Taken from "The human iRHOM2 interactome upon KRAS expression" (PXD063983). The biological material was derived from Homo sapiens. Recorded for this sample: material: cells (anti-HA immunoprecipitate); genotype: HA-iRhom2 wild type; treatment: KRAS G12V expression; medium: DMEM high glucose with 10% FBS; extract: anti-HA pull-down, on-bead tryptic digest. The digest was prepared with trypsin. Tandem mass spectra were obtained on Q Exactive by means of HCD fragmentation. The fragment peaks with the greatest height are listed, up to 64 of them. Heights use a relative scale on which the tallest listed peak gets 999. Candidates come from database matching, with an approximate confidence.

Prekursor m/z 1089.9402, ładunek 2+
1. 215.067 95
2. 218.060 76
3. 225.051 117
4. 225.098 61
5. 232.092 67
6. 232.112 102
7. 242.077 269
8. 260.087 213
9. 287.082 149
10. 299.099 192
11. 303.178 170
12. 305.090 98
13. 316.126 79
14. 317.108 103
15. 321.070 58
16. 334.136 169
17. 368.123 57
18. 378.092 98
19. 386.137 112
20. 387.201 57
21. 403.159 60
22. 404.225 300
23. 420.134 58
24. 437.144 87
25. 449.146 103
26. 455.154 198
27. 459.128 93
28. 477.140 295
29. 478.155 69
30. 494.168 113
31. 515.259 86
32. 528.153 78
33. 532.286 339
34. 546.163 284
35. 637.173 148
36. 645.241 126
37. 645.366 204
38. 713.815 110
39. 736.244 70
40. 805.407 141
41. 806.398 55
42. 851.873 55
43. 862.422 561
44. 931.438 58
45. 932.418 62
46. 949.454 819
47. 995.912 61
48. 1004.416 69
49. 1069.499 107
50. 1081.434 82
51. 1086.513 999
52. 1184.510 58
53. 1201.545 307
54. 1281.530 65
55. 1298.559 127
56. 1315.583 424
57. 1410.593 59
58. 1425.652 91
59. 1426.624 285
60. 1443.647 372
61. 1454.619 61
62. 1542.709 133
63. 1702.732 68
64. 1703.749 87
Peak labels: 303.178 y2 +QR; 404.225 y3 +T; 532.286 y4 +Q; 645.366 y5 +I; 805.407 y6 +C[Carbamidomethyl]; 862.422 y7 +G; 949.454 y8 +S; 1086.513 y9 +H; 1201.545 y10 +D; 1315.583 y11 +N; 1443.647 y12 +Q; 1542.709 y13 +V; 1702.732 y14 +C[Carbamidomethyl]; 851.873 y14(2+); 260.087 b2 +[Carbamidomethyl]-DS; 317.108 b3 +G; 477.140 b4 +C[Carbamidomethyl]; 637.173 b5 +C[Carbamidomethyl]; 736.244 b6 +V; 387.201 y3-NH3; 515.259 y4-NH3; 931.438 y8-H2O; 932.418 y8-NH3; 1069.499 y9-NH3; 1184.510 y10-NH3; 1298.559 y11-NH3; 1426.624 y12-NH3; 713.815 y12-NH3(2+); 242.077 b2-H2O; 299.099 b3-H2O; 459.128 b4-H2O; 232.092 a2; 449.146 a4; 1081.434 parent-NH3(2+); 218.060 internal GC[Carbamidomethyl]; 225.098 internal HS; 287.082 internal SGC[Carbamidomethyl]-H2O; 305.090 internal SGC[Carbamidomethyl]; 321.070 internal C[Carbamidomethyl]C[Carbamidomethyl]; 378.092 internal GC[Carbamidomethyl]C[Carbamidomethyl]; 420.134 internal C[Carbamidomethyl]C[Carbamidomethyl]V; 1703.749 y14 13C
Candidates:
#1 [Carbamidomethyl]-DSGC[Carbamidomethyl]C[Carbamidomethyl]VQNDHSGC[Carbamidomethyl]IQTQR (confidence 0.65)
#2 D[Carbamidomethyl]SGC[Carbamidomethyl]C[Carbamidomethyl]VQNDHSGC[Carbamidomethyl]IQTQR (confidence 0.05)
Neutral mass: 2177.866 Da